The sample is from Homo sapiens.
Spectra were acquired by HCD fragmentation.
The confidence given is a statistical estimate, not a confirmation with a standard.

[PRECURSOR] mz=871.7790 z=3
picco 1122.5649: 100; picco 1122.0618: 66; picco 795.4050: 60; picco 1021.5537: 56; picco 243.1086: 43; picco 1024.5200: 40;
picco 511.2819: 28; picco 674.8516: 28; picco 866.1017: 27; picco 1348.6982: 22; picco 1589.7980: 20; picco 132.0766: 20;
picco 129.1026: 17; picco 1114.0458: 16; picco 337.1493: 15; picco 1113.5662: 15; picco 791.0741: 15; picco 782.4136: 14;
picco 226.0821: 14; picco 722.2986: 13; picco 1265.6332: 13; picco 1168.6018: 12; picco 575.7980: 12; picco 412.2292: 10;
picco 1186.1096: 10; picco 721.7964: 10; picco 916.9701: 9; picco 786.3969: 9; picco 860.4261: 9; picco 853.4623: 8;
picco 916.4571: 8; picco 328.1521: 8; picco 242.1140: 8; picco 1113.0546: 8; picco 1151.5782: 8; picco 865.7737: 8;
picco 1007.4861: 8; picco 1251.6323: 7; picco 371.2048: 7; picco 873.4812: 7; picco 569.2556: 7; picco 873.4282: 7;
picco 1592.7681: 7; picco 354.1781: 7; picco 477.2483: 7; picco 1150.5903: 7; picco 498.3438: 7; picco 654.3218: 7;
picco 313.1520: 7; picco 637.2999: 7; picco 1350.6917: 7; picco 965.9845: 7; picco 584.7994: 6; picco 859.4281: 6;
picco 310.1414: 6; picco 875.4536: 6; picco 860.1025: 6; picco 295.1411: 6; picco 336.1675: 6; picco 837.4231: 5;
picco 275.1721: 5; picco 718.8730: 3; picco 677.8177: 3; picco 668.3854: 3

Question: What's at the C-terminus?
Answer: K, lysine.

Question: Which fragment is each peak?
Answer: 129.1026 y1-H2O | 226.0821 b2-NH3 | 242.1140 internal PGS | 243.1086 b2 | 275.1721 y2 | 295.1411 internal PSQ-H2O | 310.1414 internal PTE-H2O | 313.1520 internal PSQ | 328.1521 internal PTE | 354.1781 b3-NH3 | 371.2048 b3 | 412.2292 y3 | 477.2483 b9++ | 511.2819 y9++ | 569.2556 internal PGSPTE | 575.7980 y10++ | 668.3854 y5 | 674.8516 y12++ | 782.4136 b7 | 786.3969 y15-H2O++ | 791.0741 y23+++ | 795.4050 y15++ | 853.4623 y7 | 859.4281 y17++ | 865.7737 prec-H2O+++ | 866.1017 prec-NH3+++ | 916.4571 y18++ | 965.9845 y19++ | 1007.4861 b10-NH3 | 1021.5537 y9 | 1024.5200 b10 | 1113.0546 y22-H2O++ | 1113.5662 y22-NH3++ | 1122.0618 y22++ | 1122.5649 y22++ M+1 | 1150.5903 y10 | 1186.1096 y23++ | 1251.6323 y11 | 1265.6332 b13 | 1348.6982 y12 | 1589.7980 y15 | 1592.7681 b16

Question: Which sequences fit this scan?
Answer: NQKPSQVNGAPGSPTEPAGQKQHQK
Conf.: 99%